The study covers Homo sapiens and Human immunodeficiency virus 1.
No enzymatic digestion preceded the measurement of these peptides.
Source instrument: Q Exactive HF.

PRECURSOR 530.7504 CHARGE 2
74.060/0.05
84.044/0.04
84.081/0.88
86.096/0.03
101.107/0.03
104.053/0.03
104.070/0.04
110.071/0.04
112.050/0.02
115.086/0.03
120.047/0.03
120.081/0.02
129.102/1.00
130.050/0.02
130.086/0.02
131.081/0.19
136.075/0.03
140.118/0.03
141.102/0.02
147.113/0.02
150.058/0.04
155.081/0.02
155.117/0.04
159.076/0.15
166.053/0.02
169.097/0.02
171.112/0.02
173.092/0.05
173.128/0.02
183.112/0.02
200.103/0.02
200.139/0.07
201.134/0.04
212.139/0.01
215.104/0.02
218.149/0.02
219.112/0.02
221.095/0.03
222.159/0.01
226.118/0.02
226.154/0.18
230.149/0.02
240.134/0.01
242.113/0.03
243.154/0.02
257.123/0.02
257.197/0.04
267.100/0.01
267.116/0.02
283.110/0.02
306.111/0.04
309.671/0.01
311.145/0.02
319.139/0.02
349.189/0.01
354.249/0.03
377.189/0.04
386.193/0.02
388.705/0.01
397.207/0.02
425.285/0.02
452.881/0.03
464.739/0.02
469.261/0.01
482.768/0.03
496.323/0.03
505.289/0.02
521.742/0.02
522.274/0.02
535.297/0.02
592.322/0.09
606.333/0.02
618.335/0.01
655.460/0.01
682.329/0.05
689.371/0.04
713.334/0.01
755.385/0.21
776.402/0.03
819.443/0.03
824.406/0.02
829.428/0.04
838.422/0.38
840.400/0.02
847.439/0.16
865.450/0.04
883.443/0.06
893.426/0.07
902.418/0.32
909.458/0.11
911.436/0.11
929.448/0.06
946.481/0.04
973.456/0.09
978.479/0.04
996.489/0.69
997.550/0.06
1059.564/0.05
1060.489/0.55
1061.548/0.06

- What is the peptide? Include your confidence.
  SAM(ox)YSRKAM - confident

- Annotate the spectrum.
  imm(K-NH3)	84.081
imm(K)	101.107
imm(M)	104.053
a2	131.081
imm(Y)	136.075
y1	150.058
b2	159.076
y2	221.095
b3-CH4SO	242.113
b3	306.111
y3	349.189
y4	505.289
precursor-H2O++	521.742
y5	592.322
y6	755.385
b7-CH4SO	776.402
y7-CH4SO	838.422
b7	840.400
b8-CH4SO	847.439
a8	883.443
b8-H2O	893.426
y7	902.418
y8-CH4SO	909.458
b8	911.436
y8	973.456
precursor	1060.489

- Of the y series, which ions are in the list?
  y1, y2, y3, y4, y5, y6, y7 and y8.